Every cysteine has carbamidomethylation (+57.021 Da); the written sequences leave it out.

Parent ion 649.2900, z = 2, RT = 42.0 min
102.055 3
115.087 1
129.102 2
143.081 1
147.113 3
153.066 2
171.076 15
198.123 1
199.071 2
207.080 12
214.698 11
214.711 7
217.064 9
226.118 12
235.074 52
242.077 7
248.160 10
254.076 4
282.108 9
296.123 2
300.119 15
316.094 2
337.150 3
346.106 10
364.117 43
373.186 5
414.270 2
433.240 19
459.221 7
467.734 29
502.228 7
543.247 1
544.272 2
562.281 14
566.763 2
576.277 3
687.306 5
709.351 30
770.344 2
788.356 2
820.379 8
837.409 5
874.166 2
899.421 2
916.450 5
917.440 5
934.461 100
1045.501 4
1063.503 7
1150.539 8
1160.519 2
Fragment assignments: 147.113 y1 +K, 248.160 y2 +T, 433.240 y4 +GQ, 562.281 y5 +E, 709.351 y6 +F, 837.409 y7 +Q, 934.461 y8 +P, 467.734 y8²⁺, 1063.503 y9 +E, 1150.539 y10 +S, 235.074 b2 +M(+15.99)S, 364.117 b3 +E, 129.102 y1-H2O, 544.272 y5-H2O, 820.379 y7-NH3, 916.450 y8-H2O, 917.440 y8-NH3, 459.221 y8-NH3²⁺, 1045.501 y9-H2O, 566.763 y10-H2O²⁺, 171.076 b2-CH4SO, 217.064 b2-H2O, 300.119 b3-CH4SO, 346.106 b3-H2O, 207.080 a2, 198.123 internal PQ-CO, 226.118 internal PQ, 373.186 internal PQF, 502.228 internal EPQF, 687.306 internal PQFEGQ, 102.055 imm E
Candidate sequences:
- M(+15.99)SEPQFEGQTK (very strong)
Modified residues: oxidation on M1
Molecular formula: C54H84N14O21S
Monoisotopic mass: 1296.5656 Da
Error: -0.1 ppm
Matched intensity: 87%
Backbone bonds with an ion: 9 of 10
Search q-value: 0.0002
Protein match: DNA gyrase subunit B (gyrB, B9L737)
Observed mass: 1296.565 Da
Order not shown by the fragments: G8-Q9

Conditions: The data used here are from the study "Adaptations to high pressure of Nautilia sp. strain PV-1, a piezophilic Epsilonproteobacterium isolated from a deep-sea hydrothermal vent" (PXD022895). The sample was obtained from Nautilia sp. PV-1. Experimental condition: strain: PV-1; material: cells; genome: NZ_CP026530. The peptides result from digestion with trypsin. Note that the instrument was Q Exactive HF.